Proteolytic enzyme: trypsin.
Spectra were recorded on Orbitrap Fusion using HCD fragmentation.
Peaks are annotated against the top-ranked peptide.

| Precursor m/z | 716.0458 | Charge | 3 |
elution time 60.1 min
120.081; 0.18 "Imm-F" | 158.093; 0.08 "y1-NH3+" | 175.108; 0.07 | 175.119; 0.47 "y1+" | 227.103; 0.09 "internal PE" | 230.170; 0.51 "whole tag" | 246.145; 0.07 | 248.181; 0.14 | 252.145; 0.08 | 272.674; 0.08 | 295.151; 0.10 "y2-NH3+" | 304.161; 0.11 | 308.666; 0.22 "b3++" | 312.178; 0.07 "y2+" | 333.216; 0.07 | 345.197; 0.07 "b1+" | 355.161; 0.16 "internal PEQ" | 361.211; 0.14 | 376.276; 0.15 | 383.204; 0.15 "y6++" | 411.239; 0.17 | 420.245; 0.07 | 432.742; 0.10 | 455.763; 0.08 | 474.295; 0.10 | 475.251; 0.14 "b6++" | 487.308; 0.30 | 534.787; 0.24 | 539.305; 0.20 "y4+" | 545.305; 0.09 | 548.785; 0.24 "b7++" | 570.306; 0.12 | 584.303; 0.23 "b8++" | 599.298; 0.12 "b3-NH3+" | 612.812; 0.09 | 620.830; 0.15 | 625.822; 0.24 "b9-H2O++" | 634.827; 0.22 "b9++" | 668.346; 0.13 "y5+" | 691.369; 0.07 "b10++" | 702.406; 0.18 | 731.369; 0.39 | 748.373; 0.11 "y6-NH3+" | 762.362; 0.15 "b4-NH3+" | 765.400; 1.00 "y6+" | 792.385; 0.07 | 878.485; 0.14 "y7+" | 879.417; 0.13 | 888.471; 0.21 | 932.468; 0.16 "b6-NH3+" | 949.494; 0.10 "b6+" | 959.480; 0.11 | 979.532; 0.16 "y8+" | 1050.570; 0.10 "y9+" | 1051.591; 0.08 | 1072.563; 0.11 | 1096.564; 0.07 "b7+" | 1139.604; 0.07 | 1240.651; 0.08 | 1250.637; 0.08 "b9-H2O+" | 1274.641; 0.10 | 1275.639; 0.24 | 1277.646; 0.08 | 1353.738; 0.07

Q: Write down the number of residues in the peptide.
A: Residues: 16.

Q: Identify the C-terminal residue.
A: It is arginine (R).

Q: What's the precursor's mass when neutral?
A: Neutral mass = 3 × (m/z − 1.00728) = 2145.116 Da.

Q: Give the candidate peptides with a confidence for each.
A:
1. [TMT6plex]-DRDYIGFATLPEQVHR [99%]
Probably co-isolated: [TMT6plex]-MILDGEIQER (2+), giving y2+ 304.161, b2+ 474.295, y4+ 545.305, b4+ 702.406, y6+ 731.369, b6+ 888.471, y8+ 959.480, y9+ 1072.563